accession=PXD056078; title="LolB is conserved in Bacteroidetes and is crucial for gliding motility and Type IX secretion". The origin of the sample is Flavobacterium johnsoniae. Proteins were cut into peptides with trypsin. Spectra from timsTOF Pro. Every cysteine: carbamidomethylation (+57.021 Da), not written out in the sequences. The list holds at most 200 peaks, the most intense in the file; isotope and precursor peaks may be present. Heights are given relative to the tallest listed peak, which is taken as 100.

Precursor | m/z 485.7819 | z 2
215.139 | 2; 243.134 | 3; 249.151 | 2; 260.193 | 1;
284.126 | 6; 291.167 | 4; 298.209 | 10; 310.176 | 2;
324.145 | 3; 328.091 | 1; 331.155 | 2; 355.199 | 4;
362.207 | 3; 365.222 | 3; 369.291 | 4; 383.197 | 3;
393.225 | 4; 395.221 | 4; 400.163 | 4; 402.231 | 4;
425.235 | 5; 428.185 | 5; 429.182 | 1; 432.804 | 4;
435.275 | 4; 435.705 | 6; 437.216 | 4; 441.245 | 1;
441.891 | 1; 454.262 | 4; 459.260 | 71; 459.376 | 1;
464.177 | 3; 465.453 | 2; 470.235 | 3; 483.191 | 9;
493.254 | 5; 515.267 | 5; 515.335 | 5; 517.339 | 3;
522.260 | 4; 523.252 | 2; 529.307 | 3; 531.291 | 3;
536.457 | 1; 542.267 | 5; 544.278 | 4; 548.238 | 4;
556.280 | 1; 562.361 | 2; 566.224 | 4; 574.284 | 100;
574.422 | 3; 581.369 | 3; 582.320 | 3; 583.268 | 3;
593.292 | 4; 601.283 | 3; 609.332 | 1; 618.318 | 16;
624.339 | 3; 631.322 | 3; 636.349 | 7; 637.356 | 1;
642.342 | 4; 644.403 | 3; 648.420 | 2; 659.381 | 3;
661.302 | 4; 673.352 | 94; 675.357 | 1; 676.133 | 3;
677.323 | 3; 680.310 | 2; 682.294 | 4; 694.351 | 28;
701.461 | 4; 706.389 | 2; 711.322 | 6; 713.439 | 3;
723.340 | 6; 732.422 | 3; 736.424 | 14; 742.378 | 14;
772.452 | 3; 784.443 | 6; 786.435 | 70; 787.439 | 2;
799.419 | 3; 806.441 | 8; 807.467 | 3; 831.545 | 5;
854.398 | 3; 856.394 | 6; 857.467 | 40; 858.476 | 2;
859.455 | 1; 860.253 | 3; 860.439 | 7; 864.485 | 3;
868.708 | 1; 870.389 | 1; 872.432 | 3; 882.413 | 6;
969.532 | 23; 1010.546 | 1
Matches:
#1 LAIVDPASGK (confidence 99%)
Modified residues: none
Chemical formula: C43H75N11O14
Calculated mass: 969.5495 Da
Mass error: -0.3 ppm
Matched intensity: 52%
Measured neutral mass: 969.549 Da
Order not shown by the fragments: S8-K10
Ion assignments: 291.17 = y(3), 362.21 = y(4), 459.26 = y(5), 574.28 = y(6), 673.35 = y(7), 786.44 = y(8), 857.47 = y(9), 298.21 = b(3), 441.25 = y(5)-H2O, 556.28 = y(6)-H2O, 806.44 = b(9)-H2O, 284.13 = int DPA, 787.44 = y(8) 13C, 858.48 = y(9) 13C